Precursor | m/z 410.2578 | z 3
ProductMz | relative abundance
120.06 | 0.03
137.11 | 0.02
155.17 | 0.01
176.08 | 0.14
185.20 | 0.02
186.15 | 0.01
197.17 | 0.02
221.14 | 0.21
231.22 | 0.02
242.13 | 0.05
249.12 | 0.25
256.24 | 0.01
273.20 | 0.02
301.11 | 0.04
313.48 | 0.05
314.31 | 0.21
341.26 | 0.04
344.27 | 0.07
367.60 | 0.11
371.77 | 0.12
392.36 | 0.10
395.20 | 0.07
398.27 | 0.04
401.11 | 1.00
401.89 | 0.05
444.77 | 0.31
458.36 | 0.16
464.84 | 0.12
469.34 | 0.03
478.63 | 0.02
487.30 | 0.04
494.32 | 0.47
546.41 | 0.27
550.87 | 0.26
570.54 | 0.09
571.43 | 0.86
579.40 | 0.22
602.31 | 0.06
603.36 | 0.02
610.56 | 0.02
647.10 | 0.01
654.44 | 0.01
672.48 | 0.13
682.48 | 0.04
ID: AGLVVANDK[+8.0142]VVK[+8.0142]
Conf.: secure, 99%
Modifications: a heavy SILAC label on K9 and a heavy SILAC label on K12 | Mass error: -0.5 ppm | Intensity explained: 29% | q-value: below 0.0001 | Protein: Pseudouridine synthase (NWMN_1108, A0A0H3K874) | Residues: 40-51
Peak identities:
242.13: b3
313.48: b7^2
341.26: b4
367.60: y10^3
395.20: y7^2
444.77: y8^2
494.32: y9^2
550.87: y10^2
570.54: y11-H2O^2
579.40: y11^2

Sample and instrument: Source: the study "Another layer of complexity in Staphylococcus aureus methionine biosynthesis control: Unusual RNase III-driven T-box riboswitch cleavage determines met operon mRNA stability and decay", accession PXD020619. The sample was taken from Staphylococcus aureus subsp. aureus str. Newman. Sample details: strain: Newman; material: cells; medium: chemically defined medium without methionine; treatment: methionine addition after methionine deprivation; dose: 10 mM methionine. Digestion enzyme: trypsin. MS2 resolution: low (0.5 m/z tolerance).